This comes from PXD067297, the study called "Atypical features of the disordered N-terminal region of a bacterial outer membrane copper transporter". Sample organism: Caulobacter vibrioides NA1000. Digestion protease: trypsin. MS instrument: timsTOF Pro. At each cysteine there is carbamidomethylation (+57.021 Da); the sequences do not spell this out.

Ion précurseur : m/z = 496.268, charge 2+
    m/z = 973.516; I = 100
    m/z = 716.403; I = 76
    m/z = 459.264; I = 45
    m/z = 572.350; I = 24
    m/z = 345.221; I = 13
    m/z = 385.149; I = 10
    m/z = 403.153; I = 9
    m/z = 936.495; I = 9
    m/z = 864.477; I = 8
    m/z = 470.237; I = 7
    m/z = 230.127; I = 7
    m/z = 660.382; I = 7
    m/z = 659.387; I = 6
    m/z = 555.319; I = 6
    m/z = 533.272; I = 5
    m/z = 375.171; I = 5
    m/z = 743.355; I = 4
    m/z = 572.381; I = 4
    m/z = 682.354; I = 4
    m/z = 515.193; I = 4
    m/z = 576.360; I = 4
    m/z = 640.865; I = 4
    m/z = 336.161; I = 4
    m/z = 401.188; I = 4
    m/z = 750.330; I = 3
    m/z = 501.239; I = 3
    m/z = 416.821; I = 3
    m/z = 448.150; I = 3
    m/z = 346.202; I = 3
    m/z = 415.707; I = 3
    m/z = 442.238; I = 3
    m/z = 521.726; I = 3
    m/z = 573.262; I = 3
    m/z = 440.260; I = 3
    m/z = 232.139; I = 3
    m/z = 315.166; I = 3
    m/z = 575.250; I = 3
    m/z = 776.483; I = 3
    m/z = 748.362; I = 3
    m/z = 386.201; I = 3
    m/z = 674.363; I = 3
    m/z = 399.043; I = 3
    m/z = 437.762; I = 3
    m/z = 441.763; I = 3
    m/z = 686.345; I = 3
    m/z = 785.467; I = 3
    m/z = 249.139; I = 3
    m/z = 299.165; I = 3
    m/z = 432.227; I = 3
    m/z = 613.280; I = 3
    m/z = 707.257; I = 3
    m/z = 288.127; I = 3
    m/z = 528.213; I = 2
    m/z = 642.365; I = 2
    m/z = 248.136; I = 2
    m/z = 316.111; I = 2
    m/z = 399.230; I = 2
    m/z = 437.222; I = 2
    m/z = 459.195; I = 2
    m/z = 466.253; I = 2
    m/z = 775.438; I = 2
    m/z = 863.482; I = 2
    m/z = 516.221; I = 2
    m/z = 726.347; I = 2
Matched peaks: y_2 +GR = 232.139, y_3 +I = 345.221, y_4 +N = 459.264, y_5 +L = 572.350, y_6 +S = 659.387, y_7 +G = 716.403, y_8 +F = 863.482, b_5 = 533.272, y_4-NH3 = 442.238, y_5-NH3 = 555.319, y_6-NH3 = 642.365, b_4-NH3 = 403.153, a_2 = 248.136, SLN internal = 315.166
Putative IDs:
  QFGSLNIGR (almost certain)
Modifications: none | Intensity explained: 42% | Bonds covered: 7 of 8 | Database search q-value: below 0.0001 | Protein match: TonB dependent receptor (CCNA_03615, A0A0H3CDK2) | Protein positions: 231-239 | Taxon: Caulobacter vibrioides | Measured neutral mass: 990.521 Da | Peptide ends: one end was not made by the enzyme